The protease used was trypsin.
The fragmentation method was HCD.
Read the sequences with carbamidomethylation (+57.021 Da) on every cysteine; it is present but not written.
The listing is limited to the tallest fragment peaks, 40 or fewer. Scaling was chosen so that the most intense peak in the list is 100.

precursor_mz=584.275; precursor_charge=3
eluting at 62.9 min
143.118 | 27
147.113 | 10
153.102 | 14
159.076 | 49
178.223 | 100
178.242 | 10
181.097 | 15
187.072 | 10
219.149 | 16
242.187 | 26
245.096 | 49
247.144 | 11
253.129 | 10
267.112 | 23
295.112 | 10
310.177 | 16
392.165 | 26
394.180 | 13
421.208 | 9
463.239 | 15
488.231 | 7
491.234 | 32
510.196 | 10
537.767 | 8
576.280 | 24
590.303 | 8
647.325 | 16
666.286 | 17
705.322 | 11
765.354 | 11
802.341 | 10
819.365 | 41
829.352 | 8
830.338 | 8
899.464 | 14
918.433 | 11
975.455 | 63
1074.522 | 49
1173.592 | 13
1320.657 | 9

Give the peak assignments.
ion	m/z
y1	147.113
a2	159.076
b2	187.072
internal FV-CO	219.149
internal PM(+15.99)	245.096
internal FV	247.144
internal M(+15.99)F	295.112
y2	310.177
internal PM(+15.99)F	392.165
internal M(+15.99)FV	394.180
y3-H2O	421.208
y8²⁺	488.231
internal PM(+15.99)FV	491.234
internal NEHE	510.196
y9²⁺	537.767
y4	576.280
internal PM(+15.99)FVV	590.303
internal PM(+15.99)FVVG	647.325
y5	705.322
y6-NH3	802.341
y6	819.365
y7	918.433
y8	975.455
y9	1074.522
y10	1173.592
y11	1320.657

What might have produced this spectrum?
- DAPM(+15.99)FVVGVNEHEYK - 0.99

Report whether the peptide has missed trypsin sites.
The peptide contains none.

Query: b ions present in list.
b2.

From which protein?
Glyceraldehyde-3-phosphate dehydrogenase GAPC2, cytosolic (GAPC2, Q9FX54), residues 131 to 145; the same sequence is also encoded elsewhere (other genes: 6).

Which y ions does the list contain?
y1, y2, y4, y5, y6, y7, y8, y9, y10 and y11.